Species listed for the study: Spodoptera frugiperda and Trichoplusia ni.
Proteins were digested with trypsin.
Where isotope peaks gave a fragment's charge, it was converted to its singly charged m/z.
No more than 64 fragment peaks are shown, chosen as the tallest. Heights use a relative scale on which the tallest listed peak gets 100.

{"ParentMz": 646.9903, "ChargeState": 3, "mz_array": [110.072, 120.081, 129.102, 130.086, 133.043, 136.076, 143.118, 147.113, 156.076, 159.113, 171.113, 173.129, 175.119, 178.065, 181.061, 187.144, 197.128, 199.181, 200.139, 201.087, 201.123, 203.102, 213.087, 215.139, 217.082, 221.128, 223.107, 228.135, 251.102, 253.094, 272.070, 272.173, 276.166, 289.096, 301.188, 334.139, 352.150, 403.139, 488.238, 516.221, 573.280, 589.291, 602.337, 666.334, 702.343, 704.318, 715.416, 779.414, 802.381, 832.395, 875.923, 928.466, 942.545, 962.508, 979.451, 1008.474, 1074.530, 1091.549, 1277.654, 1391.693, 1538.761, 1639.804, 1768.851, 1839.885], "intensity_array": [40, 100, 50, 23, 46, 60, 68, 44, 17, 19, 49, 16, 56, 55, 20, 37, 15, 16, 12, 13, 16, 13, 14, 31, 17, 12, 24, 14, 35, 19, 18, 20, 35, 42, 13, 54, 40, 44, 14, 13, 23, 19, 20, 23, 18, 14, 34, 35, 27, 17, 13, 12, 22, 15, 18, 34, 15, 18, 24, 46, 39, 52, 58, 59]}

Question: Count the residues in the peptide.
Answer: A total of 16 residues.

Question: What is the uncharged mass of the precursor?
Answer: It is 1937.949 Da, since (m/z − 1.00728) × 3 gives that value.

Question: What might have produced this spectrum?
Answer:
- VAETFNSVEIYEERPR - 99%

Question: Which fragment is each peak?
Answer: y1 +R = 175.119 | y2 +P = 272.173 | y7 = 962.508 | y8 +E = 1091.549 | y10 +SV = 1277.654 | y11 +N = 1391.693 | y12 +F = 1538.761 | y13 +T = 1639.804 | y14 +E = 1768.851 | y15 +A = 1839.885 | b2 +VA = 171.113 | y6-NH3 = 832.395 | y8-NH3 = 1074.530 | y14-H2O++ = 875.923 | a2 = 143.118 | imm. F = 120.081 | imm. Y = 136.076

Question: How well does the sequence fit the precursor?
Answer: Error +0.4 ppm vs. calculated m/z 646.9900.